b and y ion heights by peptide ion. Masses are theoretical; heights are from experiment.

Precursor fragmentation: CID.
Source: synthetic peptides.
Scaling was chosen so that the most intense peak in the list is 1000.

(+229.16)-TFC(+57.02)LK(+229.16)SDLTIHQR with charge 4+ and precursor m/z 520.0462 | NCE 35
175.12 45 <y1>
220.62 112 <y3++>
277.16 101 <y4++>
303.18 124 <y2>
327.69 45 <y5++>
331.22 34 <b1>
384.23 303 <y6++>
440.24 517 <y3>
441.74 135 <y7++>
478.29 112 <b2>
480.62 56 <y10+++>
485.26 56 <y8++>
533.97 34 <y11+++>
553.32 281 <y4>
554.83 348 <b5++>
582.99 79 <y12+++>
592.34 112 <b11+++>
598.35 90 <b6++>
635.02 112 <b12+++>
638.32 135 <b3>
654.37 214 <y5>
655.86 1000 <b7++>
663.89 112 <y9++>
712.40 292 <b8++>
720.43 67 <y10++>
751.40 34 <b4>
762.93 405 <b9++>
767.45 56 <y6>
819.47 135 <b10++>
882.48 34 <y7>
952.03 11 <b12++>
969.51 22 <y8>

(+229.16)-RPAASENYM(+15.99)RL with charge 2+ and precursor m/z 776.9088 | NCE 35
288.20 27 <y2>
386.27 865 <b1>
535.75 54 <y9++>
554.36 54 <b3>
559.79 54 <b8++>
598.30 54 <y4>
625.40 54 <b4>
633.31 54 <b9++>
711.36 676 <b10++>
712.34 1000 <y5>
841.39 703 <y6>
928.42 54 <y7>
955.52 81 <b7>
1118.58 81 <b8>
1167.55 784 <y10>

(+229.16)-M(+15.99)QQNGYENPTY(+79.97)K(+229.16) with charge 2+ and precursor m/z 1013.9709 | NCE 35
376.28 360 <y1>
377.21 100 <b1>
505.26 110 <b2>
530.75 20 <y6++>
619.31 130 <y2>
633.32 120 <b3>
640.79 20 <y8++>
720.35 80 <y3>
747.37 170 <b4>
804.39 80 <b5>
817.41 1000 <y4>
825.87 20 <y11++>
931.45 770 <y5>
967.45 250 <b6>
1060.49 20 <y6>
1096.49 510 <b7>
1210.54 590 <b8>
1223.55 110 <y7>
1280.58 310 <y8>
1307.59 10 <b9>
1394.62 160 <y9>
1408.64 70 <b10>
1650.74 10 <y11>
1651.67 80 <b11>

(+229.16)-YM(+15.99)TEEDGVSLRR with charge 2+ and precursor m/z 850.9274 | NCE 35
393.23 20 <b1>
531.34 100 <y4>
540.27 20 <b2>
641.32 10 <b3>
654.81 20 <y11++>
687.43 1000 <y6>
763.87 240 <b11++>
770.36 90 <b4>
802.45 180 <y7>
899.40 100 <b5>
931.50 30 <y8>
1014.43 930 <b6>
1060.54 20 <y9>
1161.59 10 <y10>
1170.52 30 <b8>
1526.74 270 <b11>

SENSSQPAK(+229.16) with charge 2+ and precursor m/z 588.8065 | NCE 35
331.12 20 <b3>
376.28 80 <y1>
418.16 40 <b4>
447.31 20 <y2>
480.77 50 <y7++>
505.19 40 <b5>
544.37 1000 <y3>
545.29 200 <y8++>
633.25 260 <b6>
672.42 100 <y4>
759.46 40 <y5>
801.34 30 <b8>
846.49 20 <y6>

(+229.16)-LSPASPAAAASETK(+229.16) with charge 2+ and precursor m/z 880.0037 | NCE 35
343.25 290 <b1>
376.28 110 <y1>
430.29 500 <b2>
477.32 310 <y2>
527.34 20 <b3>
537.80 40 <y9++>
581.32 10 <y10++>
598.38 230 <b4>
606.37 110 <y3>
665.36 40 <y12++>
685.41 480 <b5>
693.40 310 <y4>
708.88 50 <y13++>
764.44 300 <y5>
782.46 10 <b6>
835.47 300 <y6>
853.50 130 <b7>
906.51 200 <y7>
924.54 180 <b8>
977.55 80 <y8>
995.57 180 <b9>
1066.61 150 <b10>
1074.60 1000 <y9>
1153.64 60 <b11>
1161.63 290 <y10>
1232.67 80 <y11>
1282.68 180 <b12>
1329.72 840 <y12>
1383.73 60 <b13>
1416.75 410 <y13>

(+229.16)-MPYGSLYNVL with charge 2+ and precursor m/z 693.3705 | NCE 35
345.21 100 <y3>
361.21 1000 <b1>
508.28 200 <y4>
621.33 400 <b3>
678.35 100 <b4>
765.38 300 <b5>
878.46 700 <b6>
1025.53 900 <y9>
1041.53 400 <b7>
1155.57 500 <b8>

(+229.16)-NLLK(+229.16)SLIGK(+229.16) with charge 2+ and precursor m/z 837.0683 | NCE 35
330.24 21 <y4++>
344.21 200 <b1>
373.75 32 <y5++>
376.28 716 <y1>
433.30 579 <y2>
457.30 211 <b2>
464.32 32 <b4++>
507.84 95 <b5++>
546.38 305 <y3>
552.38 126 <y6++>
564.38 211 <b6++>
570.38 137 <b3>
620.92 263 <b7++>
649.43 242 <b8++>
659.47 1000 <y4>
665.47 453 <y8++>
746.50 621 <y5>
927.64 516 <b4>
1014.67 168 <b5>
1103.76 305 <y6>
1127.76 305 <b6>
1216.84 316 <y7>
1240.84 495 <b7>
1297.86 263 <b8>
1329.92 168 <y8>

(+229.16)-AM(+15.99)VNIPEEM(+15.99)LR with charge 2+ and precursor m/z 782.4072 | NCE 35
288.20 32 <y2>
301.21 253 <b1>
435.24 242 <y3>
448.24 221 <b2>
509.26 21 <y8++>
547.31 168 <b3>
558.79 21 <y9++>
564.28 926 <y4>
632.31 32 <y10++>
661.35 558 <b4>
693.32 158 <y5>
790.38 758 <y6>
871.49 21 <b6>
903.46 221 <y7>
1000.53 1000 <b7>
1017.50 379 <y8>
1116.57 221 <y9>
1129.58 474 <b8>
1263.61 158 <y10>
1276.61 84 <b9>
1389.70 189 <b10>

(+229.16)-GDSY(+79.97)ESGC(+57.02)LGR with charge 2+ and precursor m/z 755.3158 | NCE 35
232.14 60 <y2>
287.19 100 <b1>
345.22 110 <y3>
389.68 20 <y7++>
402.22 1000 <b2>
489.25 90 <b3>
505.26 110 <y4>
562.28 270 <y5>
612.22 30 <y10++>
649.31 670 <y6>
732.28 190 <b4>
778.35 90 <y7>
861.32 520 <b5>
948.35 100 <b6>
1005.38 160 <b7>
1021.38 60 <y8>
1108.41 950 <y9>
1165.41 220 <b8>
1223.44 100 <y10>
1278.49 170 <b9>
1335.51 240 <b10>